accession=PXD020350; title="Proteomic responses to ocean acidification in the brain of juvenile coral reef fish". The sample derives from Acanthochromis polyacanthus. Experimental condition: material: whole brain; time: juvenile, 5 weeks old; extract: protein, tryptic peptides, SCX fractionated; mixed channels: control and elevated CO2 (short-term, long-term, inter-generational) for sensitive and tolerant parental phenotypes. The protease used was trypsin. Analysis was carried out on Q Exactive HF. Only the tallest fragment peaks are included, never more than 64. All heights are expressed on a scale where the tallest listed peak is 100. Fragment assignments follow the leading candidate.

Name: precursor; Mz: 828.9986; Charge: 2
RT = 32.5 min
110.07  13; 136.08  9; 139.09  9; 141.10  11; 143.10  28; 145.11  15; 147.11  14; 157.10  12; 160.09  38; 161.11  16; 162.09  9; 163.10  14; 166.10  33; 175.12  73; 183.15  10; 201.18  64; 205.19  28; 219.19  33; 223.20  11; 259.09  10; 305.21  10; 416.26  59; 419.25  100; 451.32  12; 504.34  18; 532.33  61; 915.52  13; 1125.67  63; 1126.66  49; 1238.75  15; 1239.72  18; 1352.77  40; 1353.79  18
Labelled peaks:
y1: 175.12
y4: 416.26
y9: 915.52
y11: 1125.67
y12: 1238.75
b1: 419.25
b2: 532.33
a2: 504.34
whole tag: 305.21
Sequences that fit:
#1 [iTRAQ8plex]-NLPILVATDVAAR, probability 0.90
Modified residues: an iTRAQ 8-plex tag on the N-terminus; Calculated mass: 1655.9877 Da; Mass error: -3.1 ppm; Matched intensity: 44%; Cleavages seen: 5 of 12; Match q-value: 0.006; Stretches of unproven order: P3-I4, L5-D9, V10-A12